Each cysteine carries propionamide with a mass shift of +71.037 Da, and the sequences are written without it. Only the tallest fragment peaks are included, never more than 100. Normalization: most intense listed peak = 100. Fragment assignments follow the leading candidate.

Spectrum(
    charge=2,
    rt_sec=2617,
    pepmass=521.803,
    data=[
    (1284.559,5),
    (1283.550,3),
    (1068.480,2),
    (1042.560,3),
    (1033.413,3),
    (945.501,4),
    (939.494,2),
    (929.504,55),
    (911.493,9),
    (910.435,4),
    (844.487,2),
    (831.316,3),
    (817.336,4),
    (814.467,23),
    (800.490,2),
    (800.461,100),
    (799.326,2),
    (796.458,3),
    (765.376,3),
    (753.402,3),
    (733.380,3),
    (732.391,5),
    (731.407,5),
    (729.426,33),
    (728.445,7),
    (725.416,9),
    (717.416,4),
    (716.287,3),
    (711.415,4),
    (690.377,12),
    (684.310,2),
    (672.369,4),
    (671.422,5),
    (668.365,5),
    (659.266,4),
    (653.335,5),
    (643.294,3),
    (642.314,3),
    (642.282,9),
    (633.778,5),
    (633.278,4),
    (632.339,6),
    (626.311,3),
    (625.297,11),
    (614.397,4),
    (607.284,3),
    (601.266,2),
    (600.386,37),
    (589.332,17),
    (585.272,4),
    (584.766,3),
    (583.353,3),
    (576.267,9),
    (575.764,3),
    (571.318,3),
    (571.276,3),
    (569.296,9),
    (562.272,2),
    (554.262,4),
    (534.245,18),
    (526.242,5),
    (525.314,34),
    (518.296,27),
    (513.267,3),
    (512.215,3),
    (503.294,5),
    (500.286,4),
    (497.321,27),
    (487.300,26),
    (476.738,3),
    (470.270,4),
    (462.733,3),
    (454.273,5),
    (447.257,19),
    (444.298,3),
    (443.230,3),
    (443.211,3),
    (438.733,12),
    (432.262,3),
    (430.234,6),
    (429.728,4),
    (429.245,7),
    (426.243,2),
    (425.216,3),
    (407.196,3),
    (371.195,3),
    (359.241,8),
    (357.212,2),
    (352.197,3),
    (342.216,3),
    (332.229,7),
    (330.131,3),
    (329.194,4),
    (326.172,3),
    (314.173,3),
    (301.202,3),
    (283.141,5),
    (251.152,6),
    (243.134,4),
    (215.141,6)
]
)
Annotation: {"359.24": "y(3)", "487.30": "y(4)", "600.39": "y(5)", "729.43": "y(6)", "800.46": "y(7)", "929.50": "y(8)", "243.13": "b(2)", "314.17": "b(3)", "443.21": "b(4)", "342.22": "y(3)-NH3", "470.27": "y(4)-NH3", "583.35": "y(5)-NH3", "711.42": "y(6)-H2O", "911.49": "y(8)-H2O", "215.14": "a(2)", "330.13": "int. EAE", "371.20": "int. EIQ"}
Proposed sequence: IEAEIQALR
Estimated confidence: 99%
Other candidates: none close
PTMs: none; Formula: C45H79N13O15; Share of listed intensity explained: 39%; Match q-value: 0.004; Protein: Neurofilament medium polypeptide (NEFM, P07197); Residues: 129-137; Residues whose order the peaks leave open: A7-R9

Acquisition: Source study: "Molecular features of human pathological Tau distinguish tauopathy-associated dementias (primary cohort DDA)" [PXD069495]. Species sampled: Homo sapiens. The sample: material: cerebral cortex; clinical group: Alzheimer disease; extract: sarkosyl-insoluble fraction. Proteolysis: trypsin. The peptides were measured on timsTOF Pro.